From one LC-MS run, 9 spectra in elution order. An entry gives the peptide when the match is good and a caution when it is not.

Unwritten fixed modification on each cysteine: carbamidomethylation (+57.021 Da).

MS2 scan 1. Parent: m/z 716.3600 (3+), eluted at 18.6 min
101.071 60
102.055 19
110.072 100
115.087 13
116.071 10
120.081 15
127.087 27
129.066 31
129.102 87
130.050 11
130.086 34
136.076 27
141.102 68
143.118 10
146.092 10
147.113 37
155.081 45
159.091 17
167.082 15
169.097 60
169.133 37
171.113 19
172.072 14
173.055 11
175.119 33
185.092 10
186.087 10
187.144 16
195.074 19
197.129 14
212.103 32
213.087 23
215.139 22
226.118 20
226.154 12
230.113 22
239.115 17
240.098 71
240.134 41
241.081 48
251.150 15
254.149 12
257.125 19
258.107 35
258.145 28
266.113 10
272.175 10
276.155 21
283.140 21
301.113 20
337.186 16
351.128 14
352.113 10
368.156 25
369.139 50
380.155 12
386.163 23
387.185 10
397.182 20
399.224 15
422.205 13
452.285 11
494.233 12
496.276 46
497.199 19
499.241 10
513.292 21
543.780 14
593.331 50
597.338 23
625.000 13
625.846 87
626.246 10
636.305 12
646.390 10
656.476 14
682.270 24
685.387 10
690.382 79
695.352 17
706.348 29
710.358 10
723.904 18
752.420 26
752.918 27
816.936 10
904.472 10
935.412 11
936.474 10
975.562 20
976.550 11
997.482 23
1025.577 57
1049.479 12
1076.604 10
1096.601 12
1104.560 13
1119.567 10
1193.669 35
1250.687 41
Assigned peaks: 147.113 = y1 +K | 276.155 = y2 +E | 685.387 = y6 | 1025.577 = y9 +PSR | 513.292 = y9^2+ | 1096.601 = y10 +A | 1193.669 = y11 +P | 597.338 = y11^2+ | 1250.687 = y12 +G | 625.846 = y12^2+ | 723.904 = y14^2+ +PV | 752.420 = y15^2+ +G | 816.936 = y16^2+ +E | 258.107 = b2 +QE | 386.163 = b3 +Q | 129.102 = y1-H2O | 130.086 = y1-NH3 | 258.145 = y2-H2O | 387.185 = y3-NH3 | 936.474 = y18-NH3^2+ | 240.098 = b2-H2O | 241.081 = b2-NH3 | 368.156 = b3-H2O | 369.139 = b3-NH3 | 497.199 = b4-NH3 | 626.246 = b5-NH3 | 682.270 = b6-H2O | 935.412 = b9-H2O | 101.071 = a1 | 230.113 = a2 | 710.358 = p-NH3^3+ | 226.118 = int. GPA | 254.149 = int. GPV | 102.055 = imm. E | 752.918 = y15^2+ 13C
Shortlist:
* QEQQEGPVGPAPSRPALQEK via the M+1 peak	toss-up, 45%
* QEQQ(+0.98)EGPVGPAPSRPALQEK	toss-up, 40%
A deamidated peptide is hard to tell from a heavier isotope of the unmodified one.
From protein: ATP-dependent RNA helicase DDX54 (DDX54, Q8TDD1); Location: 612-631; Taxon: Homo sapiens

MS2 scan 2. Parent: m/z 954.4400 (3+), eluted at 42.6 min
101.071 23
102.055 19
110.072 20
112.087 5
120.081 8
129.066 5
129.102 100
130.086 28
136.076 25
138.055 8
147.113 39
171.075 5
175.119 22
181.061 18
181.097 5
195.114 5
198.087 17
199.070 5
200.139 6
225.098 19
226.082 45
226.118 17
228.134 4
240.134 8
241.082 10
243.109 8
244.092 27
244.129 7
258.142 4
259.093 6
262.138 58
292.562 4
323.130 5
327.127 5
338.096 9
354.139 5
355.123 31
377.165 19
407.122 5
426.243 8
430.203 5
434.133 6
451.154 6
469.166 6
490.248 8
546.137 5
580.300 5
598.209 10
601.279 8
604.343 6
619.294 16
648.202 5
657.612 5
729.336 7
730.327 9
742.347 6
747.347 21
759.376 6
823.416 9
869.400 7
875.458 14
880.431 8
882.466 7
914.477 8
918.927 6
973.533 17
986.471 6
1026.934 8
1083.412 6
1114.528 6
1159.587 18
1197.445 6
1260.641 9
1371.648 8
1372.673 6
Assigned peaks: 147.113 = y1 +K | 262.138 = y2 +D | 377.165 = y3 +D | 490.248 = y4 +L | 619.294 = y5 +E | 747.347 = y6 +Q | 875.458 = y7 +K | 1159.587 = y10 +GNL | 580.300 = y10^2+ | 1260.641 = y11 +T | 759.376 = y13^2+ +EQ | 823.416 = y14^2+ +K | 243.109 = b2 +QN | 129.102 = y1-H2O | 130.086 = y1-NH3 | 244.129 = y2-H2O | 601.279 = y5-H2O | 729.336 = y6-H2O | 730.327 = y6-NH3 | 1371.648 = y12-NH3 | 1114.528 = y19-H2O^2+ | 225.098 = b2-H2O | 226.082 = b2-NH3 | 354.139 = b3-H2O | 355.123 = b3-NH3 | 469.166 = b4-NH3 | 598.209 = b5-NH3 | 1083.412 = b9-NH3 | 1197.445 = b10-H2O | 101.071 = a1 | 200.139 = int. NL-CO | 228.134 = int. NL | 240.134 = int. KE-H2O | 241.082 = int. EE-H2O | 244.092 = int. NE | 258.142 = int. KE | 259.093 = int. EE | 102.055 = imm. E
Shortlist:
* QNENEEENLDKEQTGNLKQELDDK via the M+1 peak	likely, 80%
* QNENEEEN(+0.98)LDKEQTGNLKQELDDK	long shot, 5%
From protein: ATP-dependent RNA helicase DDX24 (DDX24, Q9GZR7); Location: 353-376; Taxon: Homo sapiens

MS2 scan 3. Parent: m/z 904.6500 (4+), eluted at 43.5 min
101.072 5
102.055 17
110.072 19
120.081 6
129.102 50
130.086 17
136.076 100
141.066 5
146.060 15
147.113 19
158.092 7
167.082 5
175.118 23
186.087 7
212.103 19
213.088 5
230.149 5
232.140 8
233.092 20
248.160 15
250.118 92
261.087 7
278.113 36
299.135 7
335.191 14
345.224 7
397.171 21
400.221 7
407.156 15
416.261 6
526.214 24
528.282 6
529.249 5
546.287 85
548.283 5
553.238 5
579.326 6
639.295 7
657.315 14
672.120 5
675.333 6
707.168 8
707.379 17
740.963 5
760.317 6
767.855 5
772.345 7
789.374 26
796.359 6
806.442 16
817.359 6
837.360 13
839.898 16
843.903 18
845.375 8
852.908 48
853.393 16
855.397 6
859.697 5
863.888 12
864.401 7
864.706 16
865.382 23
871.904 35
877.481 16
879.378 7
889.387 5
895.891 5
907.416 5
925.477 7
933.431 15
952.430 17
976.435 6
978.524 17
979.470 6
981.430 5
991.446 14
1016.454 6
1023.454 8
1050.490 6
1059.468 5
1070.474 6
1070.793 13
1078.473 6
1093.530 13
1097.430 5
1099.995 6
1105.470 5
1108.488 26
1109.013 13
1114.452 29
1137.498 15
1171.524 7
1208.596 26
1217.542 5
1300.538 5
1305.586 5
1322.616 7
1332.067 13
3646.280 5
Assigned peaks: 147.113 = y1 +K | 248.160 = y2 +T | 335.191 = y3 +S | 546.287 = y5 +PN | 675.333 = y6 +E | 789.374 = y7 +N | 952.430 = y8 +Y | 1023.454 = y9 +A | 1137.498 = y10 +N | 933.431 = y16^2+ | 1059.468 = y18^2+ +HD | 278.113 = b2 +NY | 407.156 = b3 +E | 1114.452 = b8 | 864.706 = b21^3+ | 1332.067 = b22^2+ +A | 129.102 = y1-H2O | 130.086 = y1-NH3 | 230.149 = y2-H2O | 528.282 = y5-H2O | 657.315 = y6-H2O | 772.345 = y7-NH3 | 261.087 = b2-NH3 | 981.430 = b7-H2O | 1097.430 = b8-NH3 | 250.118 = a2 | 158.092 = int. GQ-CO | 186.087 = int. GQ | 212.103 = int. PN | 299.135 = int. PNS | 101.072 = imm. Q | 102.055 = imm. E | 110.072 = imm. H | 136.076 = imm. Y
Shortlist:
* NYEYCRLDGQTPHDERQDSINAYNEPNSTK via the M+1 peak	likely, 75%
* NYEYCRLDGQ(+0.98)TPHDERQDSINAYNEPNSTK	long shot, 5%
From protein: SWI/SNF-related matrix-associated actin-dependent regulator of chromatin subfamily A member 5 (SMARCA5, O60264); Location: 523-552; Taxon: Homo sapiens

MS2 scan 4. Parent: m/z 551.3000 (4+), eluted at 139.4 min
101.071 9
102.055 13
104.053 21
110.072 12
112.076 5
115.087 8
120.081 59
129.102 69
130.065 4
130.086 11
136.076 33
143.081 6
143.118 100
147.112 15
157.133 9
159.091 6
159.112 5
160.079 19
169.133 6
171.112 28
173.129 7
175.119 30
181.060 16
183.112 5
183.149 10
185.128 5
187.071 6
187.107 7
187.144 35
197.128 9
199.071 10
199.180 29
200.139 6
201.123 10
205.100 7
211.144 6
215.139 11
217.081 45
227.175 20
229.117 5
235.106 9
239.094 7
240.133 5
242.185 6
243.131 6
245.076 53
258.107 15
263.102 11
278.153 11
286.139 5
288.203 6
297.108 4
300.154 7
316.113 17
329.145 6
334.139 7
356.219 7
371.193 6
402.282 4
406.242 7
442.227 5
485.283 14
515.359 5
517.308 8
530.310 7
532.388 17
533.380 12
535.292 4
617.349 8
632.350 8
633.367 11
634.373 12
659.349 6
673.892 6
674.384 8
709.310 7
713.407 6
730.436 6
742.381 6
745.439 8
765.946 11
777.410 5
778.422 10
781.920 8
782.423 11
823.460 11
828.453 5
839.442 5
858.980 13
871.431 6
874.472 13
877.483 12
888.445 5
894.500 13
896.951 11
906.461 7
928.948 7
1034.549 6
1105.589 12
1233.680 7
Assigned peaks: 147.112 = y1 +K | 278.153 = y2 +M | 406.242 = y3 +K | 535.292 = y4 +E | 777.410 = y6 +EL | 906.461 = y7 +E | 1034.549 = y8 +K | 1105.589 = y9 +A | 1233.680 = y10 +K | 617.349 = y10^2+ | 673.892 = y11^2+ +L | 730.436 = y12^2+ +L | 765.946 = y13^2+ +A | 823.460 = y14^2+ +D | 858.980 = y15^2+ +A | 894.500 = y16^2+ +A | 171.112 = b2 +AV | 286.139 = b3 +D | 129.102 = y1-H2O | 130.086 = y1-NH3 | 888.445 = y7-H2O | 143.118 = a2 | 258.107 = int. AAD | 300.154 = int. DAL | 316.113 = int. DEA | 329.145 = int. AADA | 371.193 = int. ADAL | 102.055 = imm. E | 104.053 = imm. M
Shortlist:
* AVDEAADALLKAKEELEKMK	near certain, 99%
Formula: C95H164N24O33S; From protein: MICOS complex subunit MIC60 (IMMT, Q16891); Location: 287-306; Taxon: Homo sapiens; Order not fixed by the main ion series: A1-V2, E15-L16

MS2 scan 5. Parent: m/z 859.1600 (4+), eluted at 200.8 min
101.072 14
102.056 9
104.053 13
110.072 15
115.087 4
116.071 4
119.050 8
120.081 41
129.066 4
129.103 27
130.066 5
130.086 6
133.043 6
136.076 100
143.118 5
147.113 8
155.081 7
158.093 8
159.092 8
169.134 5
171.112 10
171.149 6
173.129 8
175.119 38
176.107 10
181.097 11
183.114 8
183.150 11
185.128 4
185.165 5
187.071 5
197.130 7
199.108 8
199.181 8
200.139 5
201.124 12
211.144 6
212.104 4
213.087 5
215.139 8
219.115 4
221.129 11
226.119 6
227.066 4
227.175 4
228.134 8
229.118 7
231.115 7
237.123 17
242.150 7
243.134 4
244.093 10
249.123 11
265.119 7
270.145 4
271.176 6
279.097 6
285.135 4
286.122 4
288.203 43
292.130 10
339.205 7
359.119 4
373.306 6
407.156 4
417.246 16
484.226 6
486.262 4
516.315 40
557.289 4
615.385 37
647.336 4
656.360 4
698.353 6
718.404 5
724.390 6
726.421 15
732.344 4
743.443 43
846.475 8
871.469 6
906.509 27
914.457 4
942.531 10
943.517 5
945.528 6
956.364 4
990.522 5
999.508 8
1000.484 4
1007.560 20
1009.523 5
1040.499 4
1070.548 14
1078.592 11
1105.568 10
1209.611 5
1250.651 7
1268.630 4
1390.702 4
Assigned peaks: 175.119 = y1 +R | 288.203 = y2 +L | 417.246 = y3 +E | 516.315 = y4 +V | 615.385 = y5 +V | 743.443 = y6 +Q | 906.509 = y7 +Y | 1007.560 = y8 +T | 1078.592 = y9 +A | 249.123 = b2 +FT | 956.364 = b8 | 158.093 = y1-NH3 | 271.176 = y2-NH3 | 726.421 = y6-NH3 | 990.522 = y8-NH3 | 647.336 = y11-NH3^2+ | 1390.702 = y12-NH3 | 231.115 = b2-H2O | 221.129 = a2 | 171.112 = int. PT-CO | 181.097 = int. PT-H2O | 183.150 = int. PI-CO | 187.071 = int. GE | 199.108 = int. PT | 200.139 = int. QV-CO | 201.124 = int. VE-CO | 211.144 = int. PI | 215.139 = int. EL-CO | 228.134 = int. QV | 229.118 = int. VE | 237.123 = int. TY-CO | 242.150 = int. IQ | 243.134 = int. EL | 244.093 = int. DQ | 265.119 = int. TY | 270.145 = int. APT | 279.097 = int. YD | 285.135 = int. FH | 292.130 = int. YQ | 339.205 = int. PIQ | 359.119 = int. DQD | 407.156 = int. YDQ | 101.072 = imm. Q | 102.056 = imm. E | 104.053 = imm. M | 110.072 = imm. H | 120.081 = imm. F | 136.076 = imm. Y
Shortlist:
* FTYDQDGEPIQTFHFQAPTMATYQVVELR via the M+1 peak	toss-up, 60%
* FTYDQDGEPIQTFHFQ(+0.98)APTMATYQVVELR	long shot, 30%
From protein: SUN domain-containing protein 2 (SUN2, Q9UH99); Location: 665-693; Taxon: Homo sapiens

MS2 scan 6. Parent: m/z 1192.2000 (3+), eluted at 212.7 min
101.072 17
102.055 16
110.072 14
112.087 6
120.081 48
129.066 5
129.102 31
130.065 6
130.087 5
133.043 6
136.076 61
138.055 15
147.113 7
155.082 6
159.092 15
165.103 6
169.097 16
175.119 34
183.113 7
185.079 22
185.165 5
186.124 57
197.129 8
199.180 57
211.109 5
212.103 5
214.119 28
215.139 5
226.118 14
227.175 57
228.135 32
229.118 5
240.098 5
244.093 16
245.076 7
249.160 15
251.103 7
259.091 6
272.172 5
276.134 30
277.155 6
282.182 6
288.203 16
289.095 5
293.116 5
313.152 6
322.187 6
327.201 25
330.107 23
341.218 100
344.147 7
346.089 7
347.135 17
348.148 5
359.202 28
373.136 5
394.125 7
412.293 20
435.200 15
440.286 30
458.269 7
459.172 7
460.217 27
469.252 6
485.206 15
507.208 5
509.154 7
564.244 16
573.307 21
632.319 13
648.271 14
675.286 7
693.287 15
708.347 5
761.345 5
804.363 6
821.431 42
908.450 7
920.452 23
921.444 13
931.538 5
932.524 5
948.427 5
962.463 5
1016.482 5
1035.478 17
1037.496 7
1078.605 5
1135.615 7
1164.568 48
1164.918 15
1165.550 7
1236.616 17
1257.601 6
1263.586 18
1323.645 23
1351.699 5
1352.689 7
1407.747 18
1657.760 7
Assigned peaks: 147.113 = y1 +K | 435.200 = y3 +CQ | 564.244 = y4 +E | 693.287 = y5 +E | 920.452 = y7 +VK | 1035.478 = y8 +D | 1263.586 = y10 +VE | 227.175 = b2 +LL | 341.218 = b3 +N | 440.286 = b4 +V | 129.102 = y1-H2O | 130.087 = y1-NH3 | 199.180 = a2 | 412.293 = a4 | 327.201 = int. LNV | 344.147 = int. LDD | 346.089 = int. DDD | 394.125 = int. DDY | 459.172 = int. LDDD | 507.208 = int. DDYL | 509.154 = int. DDDY | 101.072 = imm. Q | 102.055 = imm. E | 133.043 = imm. C(cam) | 136.076 = imm. Y
Shortlist:
* LLNVLDDDYLEN(+0.98)EEEYEDVVEDVKEECQK	likely, 65%
* LLNVLDDDYLENEEEYEDVVEDVKEECQK via the M+1 peak	long shot, 25%
A deamidated peptide is hard to tell from a heavier isotope of the unmodified one.
From protein: Serine/threonine-protein kinase Kist (UHMK1, Q8TAS1); Location: 325-353; Taxon: Homo sapiens

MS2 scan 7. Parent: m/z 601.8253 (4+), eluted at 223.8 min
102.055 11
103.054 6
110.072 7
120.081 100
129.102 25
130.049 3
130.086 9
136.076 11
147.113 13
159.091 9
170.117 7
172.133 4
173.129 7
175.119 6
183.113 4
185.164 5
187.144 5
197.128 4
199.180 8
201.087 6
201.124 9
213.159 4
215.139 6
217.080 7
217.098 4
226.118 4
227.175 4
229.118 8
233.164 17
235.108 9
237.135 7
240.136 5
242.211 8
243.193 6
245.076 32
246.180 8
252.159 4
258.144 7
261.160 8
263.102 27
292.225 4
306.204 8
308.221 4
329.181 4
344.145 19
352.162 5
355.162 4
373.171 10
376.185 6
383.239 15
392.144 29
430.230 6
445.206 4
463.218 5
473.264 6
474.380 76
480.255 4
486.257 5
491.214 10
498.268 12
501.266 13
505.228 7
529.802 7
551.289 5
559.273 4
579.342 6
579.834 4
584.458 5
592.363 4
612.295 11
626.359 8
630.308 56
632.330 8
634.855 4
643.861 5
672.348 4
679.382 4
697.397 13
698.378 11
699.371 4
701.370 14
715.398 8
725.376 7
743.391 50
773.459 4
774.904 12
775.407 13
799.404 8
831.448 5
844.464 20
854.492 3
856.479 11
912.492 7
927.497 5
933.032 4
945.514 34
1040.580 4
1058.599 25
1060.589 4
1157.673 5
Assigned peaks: 147.113 = y1 +K | 246.180 = y2 +V | 383.239 = y3 +H | 498.268 = y4 +D | 626.359 = y5 +K | 697.397 = y6 +A | 844.464 = y7 +F | 945.514 = y8 +T | 473.264 = y8^2+ | 1058.599 = y9 +L | 529.802 = y9^2+ | 1157.673 = y10 +V | 579.342 = y10^2+ | 643.861 = y11^2+ +E | 701.370 = y12^2+ +D | 774.904 = y13^2+ +F | 831.448 = y14^2+ +L | 258.144 = b2 +KE | 430.230 = b4 +TA | 501.266 = b5 +A | 630.308 = b6 +E | 743.391 = b7 +I | 856.479 = b8 +L | 129.102 = y1-H2O | 130.086 = y1-NH3 | 480.255 = y4-H2O | 679.382 = y6-H2O | 927.497 = y8-H2O | 1040.580 = y9-H2O | 634.855 = y11-H2O^2+ | 240.136 = b2-H2O | 612.295 = b6-H2O | 725.376 = b7-H2O | 715.398 = a7 | 185.164 = int. VL-CO | 187.144 = int. LT-CO | 197.128 = int. LT-H2O | 199.180 = int. IL-CO | 201.087 = int. AE | 201.124 = int. EV-CO | 213.159 = int. VL | 215.139 = int. LT | 217.080 = int. DE-CO | 227.175 = int. IL | 229.118 = int. EV | 233.164 = int. LF-CO | 235.108 = int. FD-CO | 237.135 = int. HV | 245.076 = int. DE | 261.160 = int. LF | 263.102 = int. FD | 344.145 = int. DEV | 352.162 = int. DHV | 373.171 = int. ETAA | 376.185 = int. LFD | 392.144 = int. FDE | 491.214 = int. FDEV | 505.228 = int. LFDE | 102.055 = imm. E | 110.072 = imm. H | 120.081 = imm. F | 775.407 = y13^2+ 13C
Shortlist:
* KETAAEILFDEVLTFAKDHVK	near certain, 99%
Formula: C110H174N26O34; From protein: Protein mono-ADP-ribosyltransferase PARP9 (PARP9, Q8IXQ6); Location: 439-459; Taxon: Homo sapiens; Order not fixed by the main ion series: K1-E2, T3-A4

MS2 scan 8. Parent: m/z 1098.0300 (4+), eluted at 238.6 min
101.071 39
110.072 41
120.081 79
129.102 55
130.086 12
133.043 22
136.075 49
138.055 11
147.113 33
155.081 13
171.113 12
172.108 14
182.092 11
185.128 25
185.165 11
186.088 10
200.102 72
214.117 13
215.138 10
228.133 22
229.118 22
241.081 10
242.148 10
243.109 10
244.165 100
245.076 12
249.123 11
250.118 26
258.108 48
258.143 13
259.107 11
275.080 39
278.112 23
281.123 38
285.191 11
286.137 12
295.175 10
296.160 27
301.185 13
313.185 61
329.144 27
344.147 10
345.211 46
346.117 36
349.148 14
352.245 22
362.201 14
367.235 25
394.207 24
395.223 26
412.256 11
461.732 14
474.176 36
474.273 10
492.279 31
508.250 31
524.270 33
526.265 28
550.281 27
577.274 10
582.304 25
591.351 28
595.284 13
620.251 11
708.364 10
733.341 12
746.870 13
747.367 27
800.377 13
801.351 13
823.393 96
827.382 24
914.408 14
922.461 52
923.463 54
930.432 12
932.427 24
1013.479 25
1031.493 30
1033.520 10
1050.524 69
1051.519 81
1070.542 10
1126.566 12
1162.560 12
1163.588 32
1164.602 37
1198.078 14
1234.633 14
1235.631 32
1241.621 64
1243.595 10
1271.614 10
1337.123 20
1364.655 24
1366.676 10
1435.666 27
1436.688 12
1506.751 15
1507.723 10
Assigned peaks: 147.113 = y1 +K | 362.201 = y3 +SQ | 550.281 = y5 +ST | 827.382 = y7 +NY | 1241.621 = y11 | 1435.666 = y13 +GH | 1506.751 = y14 +A | 1162.560 = y21^2+ | 1198.078 = y22^2+ +A | 200.102 = b2 +QA | 313.185 = b3 +L | 412.256 = b4 +V | 932.427 = b8 | 1031.493 = b9 +V | 129.102 = y1-H2O | 130.086 = y1-NH3 | 258.143 = y2-NH3 | 182.092 = b2-H2O | 295.175 = b3-H2O | 296.160 = b3-NH3 | 395.223 = b4-NH3 | 524.270 = b5-NH3 | 800.377 = b7-NH3 | 914.408 = b8-H2O | 1013.479 = b9-H2O | 1126.566 = b10-H2O | 101.071 = a1 | 172.108 = a2 | 285.191 = a3 | 242.148 = int. LGA | 258.108 = int. AAD | 346.117 = int. ACN | 349.148 = int. NYA | 110.072 = imm. H | 120.081 = imm. F | 133.043 = imm. C(cam) | 136.075 = imm. Y
Shortlist:
* QALVEFEDVLGACNAVNYAADNQIYIAGHPAFVNYSTSQK via the M+1 peak	likely, 70%
* QALVEFEDVLGACNAVN(+0.98)YAADNQIYIAGHPAFVNYSTSQK	long shot, 20%
From protein: Heterogeneous nuclear ribonucleoprotein L (HNRNPL, P14866); Location: 139-178; Taxon: Homo sapiens

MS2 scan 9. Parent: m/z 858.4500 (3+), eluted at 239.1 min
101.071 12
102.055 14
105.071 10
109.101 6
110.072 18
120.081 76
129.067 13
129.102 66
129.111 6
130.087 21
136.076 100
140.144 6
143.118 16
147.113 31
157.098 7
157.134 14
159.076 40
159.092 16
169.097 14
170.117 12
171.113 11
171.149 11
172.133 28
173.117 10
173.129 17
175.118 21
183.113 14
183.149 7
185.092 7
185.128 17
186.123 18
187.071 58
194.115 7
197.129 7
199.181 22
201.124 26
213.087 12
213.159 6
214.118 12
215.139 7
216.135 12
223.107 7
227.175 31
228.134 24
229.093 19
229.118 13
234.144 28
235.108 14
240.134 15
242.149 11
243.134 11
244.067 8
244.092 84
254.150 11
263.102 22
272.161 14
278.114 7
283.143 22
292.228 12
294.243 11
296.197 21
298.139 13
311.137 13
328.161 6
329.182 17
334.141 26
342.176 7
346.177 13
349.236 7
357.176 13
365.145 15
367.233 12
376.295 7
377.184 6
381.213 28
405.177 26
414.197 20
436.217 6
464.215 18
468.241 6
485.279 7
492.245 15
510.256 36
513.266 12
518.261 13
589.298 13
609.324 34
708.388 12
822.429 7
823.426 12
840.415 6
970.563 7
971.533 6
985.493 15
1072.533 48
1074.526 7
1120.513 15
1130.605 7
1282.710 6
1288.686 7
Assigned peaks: 147.113 = y1 +K | 234.144 = y2 +S | 381.213 = y3 +F | 510.256 = y4 +E | 609.324 = y5 +V | 708.388 = y6 +V | 822.429 = y7 +N | 985.493 = y8 +Y | 1072.533 = y9 +S | 187.071 = b2 +DA | 244.092 = b3 +G | 357.176 = b4 +L | 414.197 = b5 +G | 513.266 = b6 +V | 129.102 = y1-H2O | 130.087 = y1-NH3 | 216.135 = y2-H2O | 492.245 = y4-H2O | 159.076 = a2 | 329.182 = a4 | 228.134 = int. GLG | 242.149 = int. AGL | 254.150 = int. SLA-H2O | 272.161 = int. SLA | 328.161 = int. NNV | 342.176 = int. LNN | 365.145 = int. SYN | 377.184 = int. YNV | 464.215 = int. NVSY | 102.055 = imm. E | 120.081 = imm. F | 136.076 = imm. Y | 823.426 = y7 13C
Shortlist:
* DAGLGVYSLALLNNVSYNVVEFSK via the M+1 peak	very likely, 90%
Formula: C117H182N28O37; From protein: Cleavage and polyadenylation specificity factor subunit 2 (CPSF2, Q9P2I0); Location: 258-281; Taxon: Homo sapiens; Order not fixed by the main ion series: D1-A2, Y7-V15

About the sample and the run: Biological source: Homo sapiens. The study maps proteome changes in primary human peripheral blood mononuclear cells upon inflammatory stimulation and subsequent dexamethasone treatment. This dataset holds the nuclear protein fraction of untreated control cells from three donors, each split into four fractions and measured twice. Conditions of this sample: material: peripheral blood mononuclear cells; treatment: untreated control; extract: nuclear proteins; method: Q Exactive LC-MS/MS. Protease used: trypsin. Fragmentation | HCD.